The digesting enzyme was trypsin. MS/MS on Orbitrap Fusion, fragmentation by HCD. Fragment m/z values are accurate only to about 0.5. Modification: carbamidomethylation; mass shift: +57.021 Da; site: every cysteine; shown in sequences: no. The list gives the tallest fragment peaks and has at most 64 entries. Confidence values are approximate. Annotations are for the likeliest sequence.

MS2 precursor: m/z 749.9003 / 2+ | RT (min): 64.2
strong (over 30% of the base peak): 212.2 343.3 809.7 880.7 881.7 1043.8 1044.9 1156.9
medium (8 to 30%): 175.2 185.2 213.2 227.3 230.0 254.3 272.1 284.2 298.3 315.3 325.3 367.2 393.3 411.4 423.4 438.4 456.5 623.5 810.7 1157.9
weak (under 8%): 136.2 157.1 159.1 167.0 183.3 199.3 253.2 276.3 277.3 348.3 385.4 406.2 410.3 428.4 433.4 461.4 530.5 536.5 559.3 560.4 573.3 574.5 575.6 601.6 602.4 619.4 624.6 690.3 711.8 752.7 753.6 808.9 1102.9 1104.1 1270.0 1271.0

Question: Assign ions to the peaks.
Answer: 136.2 (imm. Y), 157.1 (y1-18), 159.1 (b2), 175.2 (y1), 212.2 (b3-18), 230.0 (b3), 276.3 (y2), 315.3 (a4), 325.3 (b4-18), 343.3 (b4), 423.4 (y3), 428.4 (a5), 438.4 (b5-18), 456.5 (b5), 536.5 (y4), 601.6 (b6-18), 619.4 (b6), 623.5 (y5), 624.6 (y5 M+1), 752.7 (y6), 809.7 (y7), 810.7 (y7 M+1), 880.7 (y8), 881.7 (y8 M+1), 1043.8 (y9), 1044.9 (y9 M+1), 1156.9 (y10), 1157.9 (y10 M+1), 1270.0 (y11)

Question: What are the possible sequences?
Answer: ASALLYAGESLFTR
Reliability: almost certain
Other contenders: none found